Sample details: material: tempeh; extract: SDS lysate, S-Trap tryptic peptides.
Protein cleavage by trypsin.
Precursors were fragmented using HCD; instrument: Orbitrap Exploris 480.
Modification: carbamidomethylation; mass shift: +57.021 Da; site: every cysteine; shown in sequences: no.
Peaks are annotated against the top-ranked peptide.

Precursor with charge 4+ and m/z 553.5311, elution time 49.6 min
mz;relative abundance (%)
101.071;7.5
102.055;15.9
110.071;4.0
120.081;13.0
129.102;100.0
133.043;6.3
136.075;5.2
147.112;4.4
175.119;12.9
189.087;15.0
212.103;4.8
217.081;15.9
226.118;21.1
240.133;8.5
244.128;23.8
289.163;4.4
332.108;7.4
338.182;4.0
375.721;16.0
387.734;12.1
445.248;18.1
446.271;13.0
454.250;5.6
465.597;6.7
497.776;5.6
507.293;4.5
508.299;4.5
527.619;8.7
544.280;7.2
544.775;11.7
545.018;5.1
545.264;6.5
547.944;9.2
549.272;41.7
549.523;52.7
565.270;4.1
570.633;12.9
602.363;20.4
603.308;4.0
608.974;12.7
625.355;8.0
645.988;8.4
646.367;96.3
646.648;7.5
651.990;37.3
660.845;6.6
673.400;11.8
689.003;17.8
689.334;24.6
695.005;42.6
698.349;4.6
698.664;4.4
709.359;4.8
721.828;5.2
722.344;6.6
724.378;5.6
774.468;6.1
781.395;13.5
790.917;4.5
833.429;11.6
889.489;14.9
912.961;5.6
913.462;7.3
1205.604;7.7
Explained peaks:
ion	m/z
y1	175.119
y11+++	465.597
y13+++	527.619
y14+++	570.633
y15++	912.961
y15+++	608.974
y16+++	651.990
y17+++	695.005
b12++	721.828
y4-NH3	508.299
y10-NH3++	625.355
b2-H2O	240.133
p-NH3++++	549.272
immonium Q	101.071
immonium E	102.055
immonium F	120.081
p-NH3++++ isotope	549.523
y15++ isotope	913.462
Proposed peptide: KEEDEGEQPRPFPFPRPR (confidence 0.99)
PTMs: none
Chemical formula: C98H147N29O30
Monoisotopic mass: 2210.0869 Da
Precursor mass error: +3.8 ppm
Explained intensity: 33%
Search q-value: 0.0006
Observed mass: 2210.095 Da
Cleavage: one end was not made by the enzyme